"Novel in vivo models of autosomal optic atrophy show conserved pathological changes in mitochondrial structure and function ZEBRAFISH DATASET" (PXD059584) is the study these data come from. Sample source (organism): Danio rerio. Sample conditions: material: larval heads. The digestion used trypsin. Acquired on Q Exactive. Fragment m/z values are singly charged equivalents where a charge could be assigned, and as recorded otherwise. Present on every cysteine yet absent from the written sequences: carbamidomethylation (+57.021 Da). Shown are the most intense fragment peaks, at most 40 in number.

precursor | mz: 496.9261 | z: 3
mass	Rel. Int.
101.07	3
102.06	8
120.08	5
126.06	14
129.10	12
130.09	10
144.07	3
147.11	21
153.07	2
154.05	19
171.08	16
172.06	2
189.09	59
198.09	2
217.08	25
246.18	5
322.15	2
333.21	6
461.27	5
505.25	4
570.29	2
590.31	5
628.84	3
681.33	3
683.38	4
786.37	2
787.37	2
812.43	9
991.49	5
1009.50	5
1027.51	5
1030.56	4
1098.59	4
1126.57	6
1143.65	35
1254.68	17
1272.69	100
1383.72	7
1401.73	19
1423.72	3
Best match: SEELRGNLEQSVK
Reliability: 99%
Modifications: none
Precursor error: -1.0 ppm
Bond coverage: 10 of 12
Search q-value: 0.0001
Precursor neutral mass: 1487.756 Da
Annotation:
immonium Q	101.07
immonium E	102.06
y1-18	129.10
y1-17	130.09
y1	147.11
a2	189.09
b2	217.08
y2	246.18
y3	333.21
y4	461.27
y5	590.31
b7	786.37
b7 iso1	787.37
y9	1030.56
y10	1143.65
y11-18	1254.68
y11	1272.69
y12-18	1383.72
y12	1401.73